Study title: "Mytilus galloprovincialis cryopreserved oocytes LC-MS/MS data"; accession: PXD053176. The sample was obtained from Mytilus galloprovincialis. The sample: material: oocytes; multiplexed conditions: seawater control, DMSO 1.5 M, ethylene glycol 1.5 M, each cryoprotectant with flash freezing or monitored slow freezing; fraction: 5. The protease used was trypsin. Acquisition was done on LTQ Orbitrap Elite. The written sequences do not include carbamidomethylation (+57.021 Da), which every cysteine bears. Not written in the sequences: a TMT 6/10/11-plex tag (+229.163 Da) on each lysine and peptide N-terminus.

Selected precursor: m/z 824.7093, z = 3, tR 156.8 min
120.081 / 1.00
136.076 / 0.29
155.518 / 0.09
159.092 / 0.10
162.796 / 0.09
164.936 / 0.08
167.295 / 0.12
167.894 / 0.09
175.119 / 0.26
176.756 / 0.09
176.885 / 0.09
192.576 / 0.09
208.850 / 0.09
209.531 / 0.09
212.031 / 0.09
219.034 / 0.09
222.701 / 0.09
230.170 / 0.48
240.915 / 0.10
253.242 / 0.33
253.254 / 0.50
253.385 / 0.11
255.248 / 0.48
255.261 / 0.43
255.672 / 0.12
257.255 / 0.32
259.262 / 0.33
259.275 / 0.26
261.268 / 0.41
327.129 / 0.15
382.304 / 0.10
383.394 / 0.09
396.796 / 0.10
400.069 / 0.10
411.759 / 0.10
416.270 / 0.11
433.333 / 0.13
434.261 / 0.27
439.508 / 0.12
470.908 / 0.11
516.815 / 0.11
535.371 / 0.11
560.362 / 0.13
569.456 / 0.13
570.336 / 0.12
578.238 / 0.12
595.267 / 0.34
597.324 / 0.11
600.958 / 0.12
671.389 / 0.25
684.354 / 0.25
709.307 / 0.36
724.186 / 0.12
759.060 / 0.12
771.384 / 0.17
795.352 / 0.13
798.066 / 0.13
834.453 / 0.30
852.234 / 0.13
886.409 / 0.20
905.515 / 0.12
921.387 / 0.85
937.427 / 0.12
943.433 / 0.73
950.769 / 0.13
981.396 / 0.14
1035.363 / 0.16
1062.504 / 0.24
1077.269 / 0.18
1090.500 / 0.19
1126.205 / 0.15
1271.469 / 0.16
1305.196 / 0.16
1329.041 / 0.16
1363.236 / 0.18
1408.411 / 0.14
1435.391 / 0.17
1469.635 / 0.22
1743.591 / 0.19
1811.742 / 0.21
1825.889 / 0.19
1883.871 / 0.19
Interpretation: GFYSSN[Deamidated]GFVNFTPDNPYCR
Confidence: 99%
Other possibilities: none
Mods: deamidation on N6; Calculated monoisotopic mass: 2471.1055 Da; Precursor error: +0.2 ppm; Matched intensity: 36%; Cleavages seen: 11 of 18; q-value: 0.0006; From protein: Nuclear pore complex protein Nup54 (MGAL_10B042612, A0A8B6C2Y8); Protein positions: 184-202
Ions assigned: 120.08 -> immonium F; 136.08 -> immonium Y; 175.12 -> y1; 230.17 -> tag ion; 327.13 -> internal PDN; 434.26 -> b2; 578.24 -> y4-NH3; 595.27 -> y4; 597.32 -> b3; 684.35 -> b4; 709.31 -> y5; 771.38 -> b5; 886.41 -> b6; 921.39 -> y7; 943.43 -> b7; 1062.50 -> a8; 1090.50 -> b8